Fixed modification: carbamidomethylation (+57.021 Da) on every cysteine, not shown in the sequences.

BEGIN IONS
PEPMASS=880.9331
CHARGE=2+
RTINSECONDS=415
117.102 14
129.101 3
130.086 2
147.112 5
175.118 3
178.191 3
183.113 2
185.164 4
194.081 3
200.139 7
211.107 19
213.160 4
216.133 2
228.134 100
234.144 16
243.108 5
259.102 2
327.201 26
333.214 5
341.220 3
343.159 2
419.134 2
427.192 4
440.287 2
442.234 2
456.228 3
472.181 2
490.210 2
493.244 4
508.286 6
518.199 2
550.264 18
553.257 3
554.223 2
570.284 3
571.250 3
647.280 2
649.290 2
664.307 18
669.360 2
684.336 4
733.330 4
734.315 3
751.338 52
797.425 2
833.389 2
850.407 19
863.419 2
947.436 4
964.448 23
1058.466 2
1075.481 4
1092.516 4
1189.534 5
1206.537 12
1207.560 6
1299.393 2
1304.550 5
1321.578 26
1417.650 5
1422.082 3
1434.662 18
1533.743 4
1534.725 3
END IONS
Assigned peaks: 147.112 (y1), 234.144 (y2), 333.214 (y3), 493.244 (y4), 550.264 (y5), 664.307 (y6), 751.338 (y7), 850.407 (y8), 964.448 (y9), 1092.516 (y10), 1206.537 (y11), 1321.578 (y12), 1434.662 (y13), 1533.743 (y14), 228.134 (b2), 327.201 (b3), 440.287 (b4), 669.360 (b6), 129.101 (y1-H2O), 130.086 (y1-NH3), 216.133 (y2-H2O), 647.280 (y6-NH3), 733.330 (y7-H2O), 734.315 (y7-NH3), 833.389 (y8-NH3), 947.436 (y9-NH3), 1075.481 (y10-NH3), 1189.534 (y11-NH3), 1304.550 (y12-NH3), 1417.650 (y13-NH3), 211.107 (b2-NH3), 200.139 (a2), 185.164 (int(VL-CO)), 213.160 (int(VL)), 243.108 (int(NQ)), 259.102 (int(SNG)), 341.220 (int(QVL)), 343.159 (int(LDN)), 419.134 (int(SNGC)), 472.181 (int(DNQN))
Putative peptide: VQVLDNQNVSNGCVSK
Confidence: near certain
Matched intensity: 85% | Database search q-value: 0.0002 | Measured neutral mass: 1759.852 Da | Residues whose order the peaks leave open: V1-Q2

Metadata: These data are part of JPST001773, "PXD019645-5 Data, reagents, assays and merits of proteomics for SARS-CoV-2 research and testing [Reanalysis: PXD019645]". Cleaved with trypsin. Source instrument: Orbitrap Fusion Lumos.